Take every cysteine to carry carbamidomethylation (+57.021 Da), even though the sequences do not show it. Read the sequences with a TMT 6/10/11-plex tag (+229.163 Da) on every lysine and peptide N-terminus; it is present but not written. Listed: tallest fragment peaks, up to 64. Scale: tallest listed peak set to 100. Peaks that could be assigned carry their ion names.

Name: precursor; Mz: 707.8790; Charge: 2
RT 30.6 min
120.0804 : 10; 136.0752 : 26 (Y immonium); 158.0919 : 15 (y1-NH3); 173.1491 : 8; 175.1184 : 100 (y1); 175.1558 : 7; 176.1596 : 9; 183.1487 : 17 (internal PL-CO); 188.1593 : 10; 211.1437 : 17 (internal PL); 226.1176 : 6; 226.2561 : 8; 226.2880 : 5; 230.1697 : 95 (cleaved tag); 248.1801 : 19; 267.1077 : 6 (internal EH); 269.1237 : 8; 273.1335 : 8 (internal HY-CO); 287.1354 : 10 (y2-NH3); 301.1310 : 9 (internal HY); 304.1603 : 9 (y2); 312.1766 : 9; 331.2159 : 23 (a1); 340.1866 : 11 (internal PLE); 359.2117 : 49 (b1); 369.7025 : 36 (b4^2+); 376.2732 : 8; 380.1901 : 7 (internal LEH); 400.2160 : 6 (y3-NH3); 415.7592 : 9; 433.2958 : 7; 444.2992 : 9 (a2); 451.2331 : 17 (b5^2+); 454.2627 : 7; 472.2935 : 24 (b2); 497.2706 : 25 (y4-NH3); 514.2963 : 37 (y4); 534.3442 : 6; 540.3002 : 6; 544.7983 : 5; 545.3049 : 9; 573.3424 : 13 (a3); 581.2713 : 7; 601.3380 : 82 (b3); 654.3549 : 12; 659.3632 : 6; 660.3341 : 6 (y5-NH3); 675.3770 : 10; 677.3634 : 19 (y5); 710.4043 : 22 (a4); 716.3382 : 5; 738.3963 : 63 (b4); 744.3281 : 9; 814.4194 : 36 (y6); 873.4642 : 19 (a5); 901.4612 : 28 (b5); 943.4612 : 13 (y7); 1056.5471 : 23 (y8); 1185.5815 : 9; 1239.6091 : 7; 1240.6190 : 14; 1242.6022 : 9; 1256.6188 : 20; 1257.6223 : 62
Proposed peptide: ELEHYPLER (99%)
Mods: only the fixed ones; Calculated monoisotopic mass: 1413.7455 Da; Precursor error: -1.5 ppm; Intensity explained: 73%; Bonds covered: 7 of 8; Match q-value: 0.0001; Measured neutral mass: 1413.743 Da

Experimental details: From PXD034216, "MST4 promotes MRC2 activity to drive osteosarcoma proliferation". This one is from Homo sapiens. Experimental condition: strain: SaOS-2; material: osteosarcoma cells; tmt mix: MST4 overexpression and empty vector control, three replicates each. Proteins were cut into peptides with trypsin. Instrument: Orbitrap Fusion (fragmentation by HCD).